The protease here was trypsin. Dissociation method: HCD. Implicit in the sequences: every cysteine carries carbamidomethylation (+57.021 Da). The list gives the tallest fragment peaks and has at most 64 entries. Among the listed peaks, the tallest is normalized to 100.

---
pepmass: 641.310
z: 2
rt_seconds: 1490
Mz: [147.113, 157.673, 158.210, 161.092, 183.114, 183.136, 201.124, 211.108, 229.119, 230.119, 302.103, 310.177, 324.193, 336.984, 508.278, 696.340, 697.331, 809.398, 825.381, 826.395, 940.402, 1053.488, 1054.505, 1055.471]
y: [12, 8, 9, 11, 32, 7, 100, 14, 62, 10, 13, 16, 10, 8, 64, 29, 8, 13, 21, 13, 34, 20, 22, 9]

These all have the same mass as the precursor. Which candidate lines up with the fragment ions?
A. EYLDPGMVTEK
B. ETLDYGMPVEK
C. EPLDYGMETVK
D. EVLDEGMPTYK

The answer is D, EVLDEGMPTYK. Compare the matched b and y ions: 1 for A, 1 for B, 1 for C and 8 for D.

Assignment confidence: 0.99
Peak annotations:
- 147.113: y1+
- 310.177: y2+
- 508.278: y4+
- 696.340: y6+
- 825.381: y7+
- 940.402: y8+
- 1053.488: y9+
- 229.119: b2+
- 211.108: b2-H2O+
- 324.193: b3-H2O+
- 201.124: a2+